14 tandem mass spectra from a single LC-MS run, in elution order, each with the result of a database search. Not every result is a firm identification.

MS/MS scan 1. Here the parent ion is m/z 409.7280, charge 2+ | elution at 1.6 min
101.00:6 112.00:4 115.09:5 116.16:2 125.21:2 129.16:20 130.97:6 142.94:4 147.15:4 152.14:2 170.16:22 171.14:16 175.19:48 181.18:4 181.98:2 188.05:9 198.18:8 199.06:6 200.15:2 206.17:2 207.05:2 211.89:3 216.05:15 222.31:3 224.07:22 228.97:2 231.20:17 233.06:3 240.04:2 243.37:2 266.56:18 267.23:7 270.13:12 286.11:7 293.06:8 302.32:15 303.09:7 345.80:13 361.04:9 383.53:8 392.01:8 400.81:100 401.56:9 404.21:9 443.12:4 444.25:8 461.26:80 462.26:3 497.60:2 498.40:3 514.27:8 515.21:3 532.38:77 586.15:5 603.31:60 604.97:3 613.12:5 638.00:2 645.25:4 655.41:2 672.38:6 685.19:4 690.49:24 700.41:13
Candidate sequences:
* QSAAGTKR - almost certain
Mass error: +1.0 ppm
Share of listed intensity explained: 69%
Observed mass: 817.441 Da
Peak labels: 101.00 (a1), 175.19 (y1), 188.05 (a2), 198.18 (b2-H2O), 216.05 (b2), 231.20 (y4(2+)), 266.56 (y5(2+)), 270.13 (b3-NH3), 286.11 (y2-NH3), 302.32 (y6(2+)), 345.80 (y7(2+)), 400.81 (precursor-H2O(2+)), 404.21 (y3), 444.25 (y4-NH3), 461.26 (y4), 462.26 (y4 13C), 514.27 (y5-H2O), 532.38 (y5), 603.31 (y6), 672.38 (y7-H2O), 690.49 (y7)

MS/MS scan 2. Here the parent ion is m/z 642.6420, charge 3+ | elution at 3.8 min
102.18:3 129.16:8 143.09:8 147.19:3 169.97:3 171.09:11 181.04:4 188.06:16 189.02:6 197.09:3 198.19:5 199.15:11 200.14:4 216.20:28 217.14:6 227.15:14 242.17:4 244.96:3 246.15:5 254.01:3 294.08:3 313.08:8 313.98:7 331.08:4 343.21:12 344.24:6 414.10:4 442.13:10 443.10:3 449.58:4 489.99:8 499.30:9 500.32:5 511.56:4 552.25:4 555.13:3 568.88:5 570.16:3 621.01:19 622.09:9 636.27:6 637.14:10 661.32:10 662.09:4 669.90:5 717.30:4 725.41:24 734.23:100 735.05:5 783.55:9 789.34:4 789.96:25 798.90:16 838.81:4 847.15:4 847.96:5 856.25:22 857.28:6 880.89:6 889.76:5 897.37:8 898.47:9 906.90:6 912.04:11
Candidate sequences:
* NTDEPESQQNFHRPVK - almost certain
Mass error: +0.7 ppm
Share of listed intensity explained: 46%
Observed mass: 1924.904 Da
Peak labels: 129.16 (y1-H2O), 147.19 (y1), 188.06 (a2), 199.15 (b2-NH3), 216.20 (b2), 246.15 (y2), 313.08 (b3-H2O), 331.08 (b3), 343.21 (y3), 442.13 (b4-H2O or b8-H2O(2+)), 499.30 (y4), 621.01 (y10(2+)), 636.27 (y5), 734.23 (y12(2+)), 783.55 (y6 or b13-H2O(2+)), 856.25 (y14(2+))

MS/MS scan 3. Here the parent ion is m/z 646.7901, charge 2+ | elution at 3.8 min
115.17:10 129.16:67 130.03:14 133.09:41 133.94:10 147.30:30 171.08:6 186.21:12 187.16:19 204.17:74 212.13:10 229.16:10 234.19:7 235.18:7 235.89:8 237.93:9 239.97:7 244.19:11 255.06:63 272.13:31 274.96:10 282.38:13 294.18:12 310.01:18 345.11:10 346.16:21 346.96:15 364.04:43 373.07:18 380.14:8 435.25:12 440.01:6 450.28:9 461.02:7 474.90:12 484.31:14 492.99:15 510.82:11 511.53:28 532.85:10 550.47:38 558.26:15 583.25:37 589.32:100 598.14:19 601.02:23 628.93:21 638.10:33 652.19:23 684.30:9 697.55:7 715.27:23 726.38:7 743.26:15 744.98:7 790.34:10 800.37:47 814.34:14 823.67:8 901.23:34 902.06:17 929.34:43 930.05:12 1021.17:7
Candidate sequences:
* DRPTIC[+57.0215]GEC[+57.0215]GK - almost certain
Mass error: +0.6 ppm
Share of listed intensity explained: 56%
Observed mass: 1291.566 Da
Peak labels: 129.16 (y1-H2O), 147.30 (y1), 186.21 (y2-H2O), 187.16 (y2-NH3), 204.17 (y2), 244.19 (a2), 255.06 (b2-NH3), 272.13 (b2), 346.16 (y3-H2O), 364.04 (y3), 492.99 (y4), 511.53 (y9(2+)), 550.47 (y5), 583.25 (b5), 589.32 (y10(2+)), 638.10 (precursor-H2O(2+)), 726.38 (b6-NH3), 743.26 (b6), 800.37 (b7), 929.34 (b8)

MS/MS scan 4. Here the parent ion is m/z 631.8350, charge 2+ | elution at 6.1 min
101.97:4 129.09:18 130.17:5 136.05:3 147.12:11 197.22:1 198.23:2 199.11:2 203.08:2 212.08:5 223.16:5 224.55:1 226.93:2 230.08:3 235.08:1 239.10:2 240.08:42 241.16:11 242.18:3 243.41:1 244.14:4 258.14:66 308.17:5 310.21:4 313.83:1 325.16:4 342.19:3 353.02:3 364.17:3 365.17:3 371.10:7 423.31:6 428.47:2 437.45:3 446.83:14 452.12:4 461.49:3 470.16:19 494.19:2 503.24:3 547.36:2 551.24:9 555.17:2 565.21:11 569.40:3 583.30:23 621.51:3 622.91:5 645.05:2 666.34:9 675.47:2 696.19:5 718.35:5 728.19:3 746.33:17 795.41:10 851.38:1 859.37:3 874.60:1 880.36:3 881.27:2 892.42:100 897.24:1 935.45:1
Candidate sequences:
* EQIPEDKLYK - almost certain
Mass error: +0.0 ppm
Share of listed intensity explained: 62%
Observed mass: 1261.655 Da
Peak labels: 101.97 (a1), 129.09 (y1-H2O), 136.05 (imm Y), 147.12 (y1), 230.08 (a2), 240.08 (b2-H2O), 258.14 (b2), 310.21 (y2), 371.10 (b3), 423.31 (y3), 446.83 (y7(2+)), 503.24 (y8(2+)), 551.24 (y4), 622.91 (precursor-H2O(2+)), 666.34 (y5), 795.41 (y6), 892.42 (y7), 935.45 (b8-H2O)

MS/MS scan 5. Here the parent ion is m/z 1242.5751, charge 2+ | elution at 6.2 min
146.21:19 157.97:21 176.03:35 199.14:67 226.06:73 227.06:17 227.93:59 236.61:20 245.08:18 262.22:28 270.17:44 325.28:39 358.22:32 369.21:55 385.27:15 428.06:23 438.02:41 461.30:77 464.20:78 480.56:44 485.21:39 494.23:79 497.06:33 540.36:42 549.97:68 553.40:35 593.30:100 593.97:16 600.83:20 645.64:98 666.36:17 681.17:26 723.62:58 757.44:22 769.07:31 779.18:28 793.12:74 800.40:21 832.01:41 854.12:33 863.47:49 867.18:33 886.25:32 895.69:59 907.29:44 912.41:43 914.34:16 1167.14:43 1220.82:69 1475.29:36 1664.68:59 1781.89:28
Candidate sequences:
* ASPEPQRENASPAPGTTAEEAMSR - highly likely
Mass error: +0.4 ppm
Share of listed intensity explained: 21%
Observed mass: 2483.136 Da
Peak labels: 157.97 (y1-NH3), 227.93 (a3), 245.08 (y2-NH3), 262.22 (y2), 385.27 (b4), 464.20 (y4), 593.30 (y5), 793.12 (y7), 1220.82 (y12)

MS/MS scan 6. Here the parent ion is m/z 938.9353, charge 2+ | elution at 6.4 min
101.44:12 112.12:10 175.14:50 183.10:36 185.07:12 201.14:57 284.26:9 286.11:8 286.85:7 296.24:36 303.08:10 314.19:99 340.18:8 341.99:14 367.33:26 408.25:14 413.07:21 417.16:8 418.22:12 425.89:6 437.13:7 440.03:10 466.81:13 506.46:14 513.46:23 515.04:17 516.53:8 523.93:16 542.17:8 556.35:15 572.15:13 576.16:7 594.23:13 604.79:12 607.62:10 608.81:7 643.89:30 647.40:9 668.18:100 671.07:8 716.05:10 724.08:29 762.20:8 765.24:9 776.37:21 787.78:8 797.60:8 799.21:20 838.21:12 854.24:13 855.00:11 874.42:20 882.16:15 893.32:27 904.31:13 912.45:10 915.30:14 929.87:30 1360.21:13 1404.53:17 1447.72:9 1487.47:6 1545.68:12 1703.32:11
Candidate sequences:
* EALVEEC[+57.0215]NRAEC[+57.0215]LQR - about even
* EALVEEC[+57.0215]NRAEC[+57.0215]IQR - about even
Observed mass: 1875.856 Da
Peak labels, taking the likeliest candidate: 175.14 (y1), 183.10 (b2-H2O), 201.14 (b2), 286.11 (a3 or y2-NH3), 296.24 (b3-H2O), 303.08 (y2), 314.19 (b3), 466.81 (y7(2+)), 523.93 (y8(2+)), 542.17 (b5), 576.16 (y4), 668.18 (y10(2+)), 776.37 (y6), 874.42 (y14(2+)), 929.87 (precursor-H2O(2+)), 1545.68 (y12-H2O)

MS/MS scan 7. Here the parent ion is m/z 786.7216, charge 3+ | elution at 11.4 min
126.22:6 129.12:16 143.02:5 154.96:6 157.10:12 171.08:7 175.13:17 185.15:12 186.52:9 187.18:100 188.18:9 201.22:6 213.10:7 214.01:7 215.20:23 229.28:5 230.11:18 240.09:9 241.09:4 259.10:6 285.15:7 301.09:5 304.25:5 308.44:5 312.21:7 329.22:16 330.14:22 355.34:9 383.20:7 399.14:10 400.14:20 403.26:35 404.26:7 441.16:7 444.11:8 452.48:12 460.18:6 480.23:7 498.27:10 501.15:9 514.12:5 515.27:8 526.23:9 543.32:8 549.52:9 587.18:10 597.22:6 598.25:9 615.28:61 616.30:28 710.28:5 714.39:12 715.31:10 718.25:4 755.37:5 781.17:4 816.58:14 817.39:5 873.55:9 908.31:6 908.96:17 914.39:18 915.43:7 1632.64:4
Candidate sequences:
* TLDNVAIAEEEKMEAVPDVER - almost certain
Mass error: +0.4 ppm
Share of listed intensity explained: 56%
Observed mass: 2357.143 Da
Peak labels: 157.10 (y1-H2O), 175.13 (y1), 187.18 (a2), 215.20 (b2), 304.25 (y2), 312.21 (b3-H2O), 330.14 (b3), 403.26 (y3), 404.26 (y3 13C), 444.11 (b4), 501.15 (y4-NH3), 526.23 (b5-NH3), 543.32 (b5), 587.18 (y10(2+)), 598.25 (y5-NH3), 615.28 (y5), 616.30 (y5 13C), 710.28 (b7-NH3), 714.39 (y6), 816.58 (y14(2+)), 908.31 (y16(2+)), 914.39 (y8), 915.43 (y8 13C)

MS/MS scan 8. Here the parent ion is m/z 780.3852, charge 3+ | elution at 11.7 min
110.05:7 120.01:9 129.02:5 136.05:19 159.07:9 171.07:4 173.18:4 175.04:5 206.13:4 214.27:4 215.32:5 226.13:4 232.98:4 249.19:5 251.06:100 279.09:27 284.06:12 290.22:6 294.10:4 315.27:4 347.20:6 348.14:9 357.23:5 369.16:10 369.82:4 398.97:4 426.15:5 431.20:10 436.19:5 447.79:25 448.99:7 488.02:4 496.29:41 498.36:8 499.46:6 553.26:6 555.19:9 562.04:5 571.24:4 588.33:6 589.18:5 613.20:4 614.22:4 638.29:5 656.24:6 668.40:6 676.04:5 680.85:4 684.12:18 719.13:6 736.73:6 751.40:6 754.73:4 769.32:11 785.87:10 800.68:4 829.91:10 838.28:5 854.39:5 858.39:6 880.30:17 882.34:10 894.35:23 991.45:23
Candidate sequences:
* DYSTLTSVSSHGLPPIWEHGR - almost certain
Mass error: -0.2 ppm
Share of listed intensity explained: 56%
Observed mass: 2338.134 Da
Peak labels: 110.05 (imm H), 136.05 (imm Y), 159.07 (imm W), 175.04 (y1), 251.06 (a2), 279.09 (b2), 348.14 (b3-H2O), 369.16 (y3), 447.79 (y7(2+)), 496.29 (y8(2+)), 498.36 (y4), 684.12 (y5), 829.91 (y15(2+)), 880.30 (y16(2+)), 894.35 (y7), 991.45 (y8)

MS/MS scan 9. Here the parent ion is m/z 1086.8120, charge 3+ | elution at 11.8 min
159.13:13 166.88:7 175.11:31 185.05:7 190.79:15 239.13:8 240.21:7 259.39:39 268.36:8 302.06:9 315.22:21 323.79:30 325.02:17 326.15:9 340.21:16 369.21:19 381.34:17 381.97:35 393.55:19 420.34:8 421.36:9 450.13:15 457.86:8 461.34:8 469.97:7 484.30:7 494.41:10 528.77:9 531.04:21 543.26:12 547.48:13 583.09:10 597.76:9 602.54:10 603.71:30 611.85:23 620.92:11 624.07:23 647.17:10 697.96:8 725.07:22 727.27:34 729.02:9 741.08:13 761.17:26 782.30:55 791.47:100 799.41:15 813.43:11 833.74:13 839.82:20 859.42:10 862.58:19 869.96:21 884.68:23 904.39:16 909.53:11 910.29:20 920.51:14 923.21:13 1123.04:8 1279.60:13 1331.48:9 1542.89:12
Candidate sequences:
* TGDQEERQDYINLDESEAAAFDDEWRR - almost certain
Mass error: +0.2 ppm
Share of listed intensity explained: 45%
Observed mass: 3257.414 Da
Peak labels: 175.11 (y1), 259.39 (y3(2+)), 323.79 (y4(2+)), 381.34 (y5(2+)), 531.04 (b5), 583.09 (y9(2+)), 603.71 (y15(3+)), 611.85 (b10(2+)), 725.07 (b12(2+)), 727.27 (y12(2+)), 761.17 (y5), 782.30 (b13(2+) or y13-H2O(2+)), 791.47 (y13(2+)), 839.82 (b14(2+) or y14-H2O(2+)), 910.29 (y22(3+)), 1542.89 (b26(2+))

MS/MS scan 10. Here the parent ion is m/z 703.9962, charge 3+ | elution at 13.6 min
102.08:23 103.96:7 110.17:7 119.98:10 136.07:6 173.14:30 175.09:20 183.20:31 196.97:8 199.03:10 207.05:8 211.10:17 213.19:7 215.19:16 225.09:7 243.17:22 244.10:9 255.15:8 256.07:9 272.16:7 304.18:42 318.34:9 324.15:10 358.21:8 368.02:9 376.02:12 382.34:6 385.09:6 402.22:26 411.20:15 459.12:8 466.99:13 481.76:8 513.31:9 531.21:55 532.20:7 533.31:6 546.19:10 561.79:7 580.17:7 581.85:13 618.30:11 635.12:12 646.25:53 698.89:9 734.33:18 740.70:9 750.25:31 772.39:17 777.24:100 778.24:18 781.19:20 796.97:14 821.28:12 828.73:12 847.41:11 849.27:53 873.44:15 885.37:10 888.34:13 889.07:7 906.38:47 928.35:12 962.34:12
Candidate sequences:
* DPAVHDDVLELEMDELNR - almost certain
Mass error: -0.8 ppm
Share of listed intensity explained: 50%
Observed mass: 2108.967 Da
Peak labels: 103.96 (imm M), 110.17 (imm H), 175.09 (y1), 213.19 (b2), 256.07 (a3), 272.16 (y2-NH3), 318.34 (b6(2+)), 385.09 (y3-NH3), 402.22 (y3), 481.76 (b9(2+)), 531.21 (y4), 532.20 (y4 13C), 546.19 (b10(2+)), 635.12 (b6), 646.25 (y5), 750.25 (b7), 777.24 (y6), 778.24 (y6 13C), 821.28 (a8), 849.27 (b8), 888.34 (y7-H2O), 906.38 (y7), 962.34 (b9)

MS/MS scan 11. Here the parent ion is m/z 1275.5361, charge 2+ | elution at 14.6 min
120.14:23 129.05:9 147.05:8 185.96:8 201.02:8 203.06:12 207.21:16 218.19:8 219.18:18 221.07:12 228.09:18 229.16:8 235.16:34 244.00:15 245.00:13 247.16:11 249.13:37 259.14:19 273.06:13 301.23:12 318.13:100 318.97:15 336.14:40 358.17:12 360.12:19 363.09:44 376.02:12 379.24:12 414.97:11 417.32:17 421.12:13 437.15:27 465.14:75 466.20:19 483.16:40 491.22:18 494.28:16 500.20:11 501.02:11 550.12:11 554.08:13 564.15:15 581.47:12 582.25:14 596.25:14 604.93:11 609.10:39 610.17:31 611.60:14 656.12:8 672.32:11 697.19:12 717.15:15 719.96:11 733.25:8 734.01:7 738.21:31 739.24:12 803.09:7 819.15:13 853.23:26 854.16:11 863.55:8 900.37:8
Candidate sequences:
* SFTFVQAGQDLEENMDEDMSEK - highly likely
Mass error: +0.1 ppm
Share of listed intensity explained: 47%
Observed mass: 2549.058 Da
Peak labels: 120.14 (imm F), 129.05 (y1-H2O), 147.05 (y1), 235.16 (b2), 318.13 (b3-H2O), 336.14 (b3), 363.09 (y3), 465.14 (b4-H2O), 466.20 (b4-H2O 13C), 483.16 (b4), 494.28 (y4), 564.15 (b5-H2O), 582.25 (b5), 609.10 (y5), 738.21 (y6), 739.24 (y6 13C), 853.23 (y7), 854.16 (y7 13C)

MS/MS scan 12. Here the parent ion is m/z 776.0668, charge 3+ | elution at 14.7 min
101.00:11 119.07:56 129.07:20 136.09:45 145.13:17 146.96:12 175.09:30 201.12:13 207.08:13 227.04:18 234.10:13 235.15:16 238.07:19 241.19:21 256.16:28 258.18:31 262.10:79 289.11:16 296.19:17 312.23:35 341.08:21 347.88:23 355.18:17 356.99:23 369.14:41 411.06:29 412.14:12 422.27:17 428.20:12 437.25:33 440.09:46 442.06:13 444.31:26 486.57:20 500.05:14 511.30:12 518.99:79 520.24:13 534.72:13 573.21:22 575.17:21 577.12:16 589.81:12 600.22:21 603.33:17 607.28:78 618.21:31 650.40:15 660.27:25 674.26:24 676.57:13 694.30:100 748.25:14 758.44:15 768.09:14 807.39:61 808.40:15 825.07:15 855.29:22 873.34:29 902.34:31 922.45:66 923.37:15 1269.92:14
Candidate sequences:
* TC[+57.0215]QEVPSALAYALDISPVVHR - almost certain
Mass error: -0.1 ppm
Share of listed intensity explained: 49%
Observed mass: 2325.179 Da
Peak labels: 136.09 (imm Y), 175.09 (y1), 234.10 (a2), 262.10 (b2), 312.23 (y2), 347.88 (y6(2+)), 411.06 (y3), 437.25 (b8(2+)), 518.99 (b4), 600.22 (b5-H2O), 603.33 (y17(3+)), 607.28 (y5), 618.21 (b5), 694.30 (y6), 807.39 (y7), 808.40 (y7 13C), 855.29 (b8-H2O or y16(2+)), 873.34 (b8), 922.45 (y8), 923.37 (y8 13C)

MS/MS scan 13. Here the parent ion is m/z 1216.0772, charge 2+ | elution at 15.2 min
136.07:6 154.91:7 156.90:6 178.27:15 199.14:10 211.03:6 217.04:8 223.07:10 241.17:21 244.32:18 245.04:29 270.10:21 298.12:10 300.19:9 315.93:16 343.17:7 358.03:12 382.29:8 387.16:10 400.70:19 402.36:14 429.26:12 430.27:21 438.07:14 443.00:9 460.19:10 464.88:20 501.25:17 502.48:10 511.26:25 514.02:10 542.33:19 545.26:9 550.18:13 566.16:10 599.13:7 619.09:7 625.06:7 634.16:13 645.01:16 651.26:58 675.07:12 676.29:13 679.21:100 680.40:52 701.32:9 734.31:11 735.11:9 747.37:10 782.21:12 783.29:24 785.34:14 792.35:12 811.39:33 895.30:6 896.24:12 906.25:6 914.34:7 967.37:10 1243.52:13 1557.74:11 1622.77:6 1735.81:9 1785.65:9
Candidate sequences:
* LADELHMPSLPEMM[+15.9949]FGDNVLR - more likely than not
* LADELHMPSLPEM[+15.9949]MFGDNVLR - less likely
Observed mass: 2430.140 Da
Peak labels, taking the likeliest candidate: 270.10 (y2-H2O), 300.19 (b3), 387.16 (y3), 429.26 (b4), 501.25 (y4), 542.33 (b5), 599.13 (y5-NH3), 651.26 (a6), 679.21 (b6), 680.40 (b6 13C), 782.21 (a7), 792.35 (b7-H2O), 811.39 (y14(2+)), 967.37 (y8), 1735.81 (y15-NH3)

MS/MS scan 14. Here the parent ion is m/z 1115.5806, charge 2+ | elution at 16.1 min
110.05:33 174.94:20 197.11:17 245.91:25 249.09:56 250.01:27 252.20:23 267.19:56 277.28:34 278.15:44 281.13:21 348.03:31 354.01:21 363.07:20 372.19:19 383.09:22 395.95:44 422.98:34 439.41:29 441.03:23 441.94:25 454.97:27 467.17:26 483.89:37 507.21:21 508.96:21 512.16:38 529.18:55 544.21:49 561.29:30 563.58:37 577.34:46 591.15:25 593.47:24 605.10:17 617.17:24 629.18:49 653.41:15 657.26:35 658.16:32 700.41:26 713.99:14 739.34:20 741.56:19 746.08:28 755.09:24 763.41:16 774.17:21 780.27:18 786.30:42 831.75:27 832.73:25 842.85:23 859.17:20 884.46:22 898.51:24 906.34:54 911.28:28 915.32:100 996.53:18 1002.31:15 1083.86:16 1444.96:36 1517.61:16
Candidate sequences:
* NYLEHEELTVSQLLLC[+57.0215]LR - highly likely
Mass error: +0.1 ppm
Share of listed intensity explained: 20%
Observed mass: 2229.147 Da
Peak labels: 110.05 (imm H), 174.94 (y1), 278.15 (b2), 363.07 (a3), 561.29 (y4), 657.26 (b5), 786.30 (b6), 898.51 (y7-NH3), 915.32 (b7), 1444.96 (y12)

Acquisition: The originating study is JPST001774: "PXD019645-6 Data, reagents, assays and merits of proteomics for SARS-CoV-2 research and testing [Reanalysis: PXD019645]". The protease used was trypsin. Mass spectrometer used: Orbitrap Fusion Lumos. MS2 resolution: low (0.5 m/z tolerance).